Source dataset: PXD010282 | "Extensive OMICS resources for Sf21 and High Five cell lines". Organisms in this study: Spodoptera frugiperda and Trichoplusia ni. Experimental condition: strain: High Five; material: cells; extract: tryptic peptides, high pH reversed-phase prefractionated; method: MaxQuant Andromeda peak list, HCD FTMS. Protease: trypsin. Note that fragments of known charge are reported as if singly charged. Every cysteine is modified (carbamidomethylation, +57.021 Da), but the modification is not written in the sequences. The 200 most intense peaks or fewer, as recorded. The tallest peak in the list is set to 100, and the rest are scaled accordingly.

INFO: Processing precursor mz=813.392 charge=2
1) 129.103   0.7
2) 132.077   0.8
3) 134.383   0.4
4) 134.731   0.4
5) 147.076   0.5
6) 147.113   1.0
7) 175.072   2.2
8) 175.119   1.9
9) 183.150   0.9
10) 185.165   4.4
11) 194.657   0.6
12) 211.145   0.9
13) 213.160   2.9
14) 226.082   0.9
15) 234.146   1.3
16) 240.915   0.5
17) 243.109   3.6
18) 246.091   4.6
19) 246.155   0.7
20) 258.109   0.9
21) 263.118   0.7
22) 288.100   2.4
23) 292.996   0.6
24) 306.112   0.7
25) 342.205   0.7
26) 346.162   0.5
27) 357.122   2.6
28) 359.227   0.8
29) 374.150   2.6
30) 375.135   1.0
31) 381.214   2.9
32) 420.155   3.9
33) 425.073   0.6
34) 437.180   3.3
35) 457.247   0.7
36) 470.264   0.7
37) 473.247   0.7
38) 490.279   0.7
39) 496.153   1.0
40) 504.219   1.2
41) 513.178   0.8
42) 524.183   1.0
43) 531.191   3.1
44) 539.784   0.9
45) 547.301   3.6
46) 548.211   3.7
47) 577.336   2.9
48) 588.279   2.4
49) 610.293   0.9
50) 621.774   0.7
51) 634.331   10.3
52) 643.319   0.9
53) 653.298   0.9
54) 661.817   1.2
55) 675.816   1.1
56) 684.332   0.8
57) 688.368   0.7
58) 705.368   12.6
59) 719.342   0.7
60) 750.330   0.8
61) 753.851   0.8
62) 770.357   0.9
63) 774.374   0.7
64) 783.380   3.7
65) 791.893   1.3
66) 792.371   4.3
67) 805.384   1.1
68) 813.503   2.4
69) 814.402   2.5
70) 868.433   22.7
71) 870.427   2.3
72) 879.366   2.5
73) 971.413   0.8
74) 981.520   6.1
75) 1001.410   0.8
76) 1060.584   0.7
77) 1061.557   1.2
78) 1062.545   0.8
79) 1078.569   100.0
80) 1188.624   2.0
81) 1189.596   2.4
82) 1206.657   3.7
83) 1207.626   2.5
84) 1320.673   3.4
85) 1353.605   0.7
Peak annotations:
175.119 y1 +R
246.155 y2 +A
490.279 y4 +PF
547.301 y5 +G
634.331 y6 +S
705.368 y7 +A
868.433 y8 +Y
981.520 y9 +I
1078.569 y10 +P
539.784 y10^2
1320.673 y12 +NQ
175.072 b2 +SS
306.112 b3 +M
420.155 b4 +N
548.211 b5 +Q
473.247 y4-NH3
1188.624 y11-H2O
1189.596 y11-NH3
288.100 b3-H2O
531.191 b5-NH3
147.076 a2
183.150 internal PI-CO
211.145 internal PI
243.109 internal NQ
246.091 internal MN
374.150 internal MNQ
Assignment: SSMNQPIYASGPFAR
Est. probability: 0.99
Modified residues: none
Chemical formula: C71H108N20O22S
Calculated monoisotopic mass: 1624.7668 Da
Share of listed intensity explained: 71%
Backbone bonds with an ion: 12 of 14
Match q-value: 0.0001
Residues whose order the peaks leave open: P12-F13